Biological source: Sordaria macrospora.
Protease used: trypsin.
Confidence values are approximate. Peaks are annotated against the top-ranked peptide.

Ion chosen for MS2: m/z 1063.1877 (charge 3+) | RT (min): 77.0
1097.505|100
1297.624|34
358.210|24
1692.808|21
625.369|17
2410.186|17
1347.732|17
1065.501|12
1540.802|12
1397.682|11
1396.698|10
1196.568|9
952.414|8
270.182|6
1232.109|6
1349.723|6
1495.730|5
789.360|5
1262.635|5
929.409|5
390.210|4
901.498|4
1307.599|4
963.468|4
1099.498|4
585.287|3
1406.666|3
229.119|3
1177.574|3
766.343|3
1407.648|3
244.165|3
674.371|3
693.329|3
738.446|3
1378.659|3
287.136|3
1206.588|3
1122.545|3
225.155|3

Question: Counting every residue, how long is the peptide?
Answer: Residue count: 29.

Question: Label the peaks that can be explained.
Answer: y3+ (390.210), y6+ (766.343), y7+ (929.409), y9+ (1097.505), y10+ (1196.568), y11+ (1297.624), y12+ (1396.698), y13+ (1495.730), b7+ (789.360), b8+ (952.414), b9+ (1065.501), b10+ (1122.545), b12+ (1307.599), b13+ (1406.666), b16+ (1692.808), y12-H2O+ (1378.659), internal AVV (270.182), internal TNA (287.136)

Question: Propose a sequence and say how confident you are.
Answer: MRETAEAYLGGQVTNAVVTVPAYFNDSQR
Conf.: high, 99%

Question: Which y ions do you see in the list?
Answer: y3, y6, y7, y9, y10, y11, y12 and y13.

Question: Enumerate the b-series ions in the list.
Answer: b7, b8, b9, b10, b12, b13 and b16.

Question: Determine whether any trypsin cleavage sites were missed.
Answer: 1, located after R2.